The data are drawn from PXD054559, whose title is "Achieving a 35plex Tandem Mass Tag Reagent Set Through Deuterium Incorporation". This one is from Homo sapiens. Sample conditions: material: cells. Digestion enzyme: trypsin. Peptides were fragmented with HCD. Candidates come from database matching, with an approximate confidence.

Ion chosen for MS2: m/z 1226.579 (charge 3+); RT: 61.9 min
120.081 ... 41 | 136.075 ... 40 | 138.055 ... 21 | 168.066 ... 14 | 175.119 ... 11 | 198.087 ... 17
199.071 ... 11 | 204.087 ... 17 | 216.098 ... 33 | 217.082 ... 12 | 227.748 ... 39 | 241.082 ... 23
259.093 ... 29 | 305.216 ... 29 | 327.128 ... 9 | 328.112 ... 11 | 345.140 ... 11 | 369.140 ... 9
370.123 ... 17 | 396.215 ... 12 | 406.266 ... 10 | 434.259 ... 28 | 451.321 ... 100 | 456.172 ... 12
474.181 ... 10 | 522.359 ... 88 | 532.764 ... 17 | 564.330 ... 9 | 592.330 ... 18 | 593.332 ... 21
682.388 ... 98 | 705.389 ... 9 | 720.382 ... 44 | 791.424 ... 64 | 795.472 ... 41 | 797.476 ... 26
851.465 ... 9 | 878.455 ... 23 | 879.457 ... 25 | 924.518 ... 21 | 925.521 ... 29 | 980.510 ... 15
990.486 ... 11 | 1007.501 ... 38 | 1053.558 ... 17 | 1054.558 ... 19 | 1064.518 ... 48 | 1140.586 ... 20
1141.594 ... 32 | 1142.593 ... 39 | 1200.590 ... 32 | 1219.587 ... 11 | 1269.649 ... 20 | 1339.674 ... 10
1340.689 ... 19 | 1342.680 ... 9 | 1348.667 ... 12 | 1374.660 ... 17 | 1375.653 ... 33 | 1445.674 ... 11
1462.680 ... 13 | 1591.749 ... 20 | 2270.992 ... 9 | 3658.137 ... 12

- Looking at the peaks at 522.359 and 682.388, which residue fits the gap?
  For a gap of 160.029, the match is cysteine (C) with carbamidomethylation, with residue mass 160.031.

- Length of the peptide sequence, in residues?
  Its length is 27 residues.

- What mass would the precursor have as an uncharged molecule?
  It is 3676.715 Da, since (m/z − 1.00728) × 3 gives that value.

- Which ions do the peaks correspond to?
  y1 +K[TMTpro]	451.321
y2 +A	522.359
y3 +C[Carbamidomethyl]	682.388
y4 +L	795.472
y5 +E	924.518
y6 +E	1053.558
y7 +S	1140.586
y9 +AQ	1339.674
b1 +[TMTpro]-E	434.259
b3 +GT	592.330
b4 +Q	720.382
b5 +A	791.424
b6 +S	878.455
b7 +E	1007.501
b8 +G	1064.518
b10 +YF	1374.660
a1	406.266
a3	564.330
SQ-H2O internal	198.087
SE-H2O internal	199.071
SQ internal	216.098
SE internal	217.082
EE-H2O internal	241.082
EE internal	259.093
SQE-H2O internal	327.128
SQE internal	345.140
SQEE internal	474.181
imm. F	120.081
imm. Y	136.075
cleaved tag	305.216
b6 isotope	879.457
y6 isotope	1054.558

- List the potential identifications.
  [TMTpro]-EGTQASEGYFSQSQEEEFAQSEELC[Carbamidomethyl]AK[TMTpro], 0.99

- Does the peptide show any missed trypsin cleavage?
  No, none.

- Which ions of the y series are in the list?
  y1, y2, y3, y4, y5, y6, y7 and y9.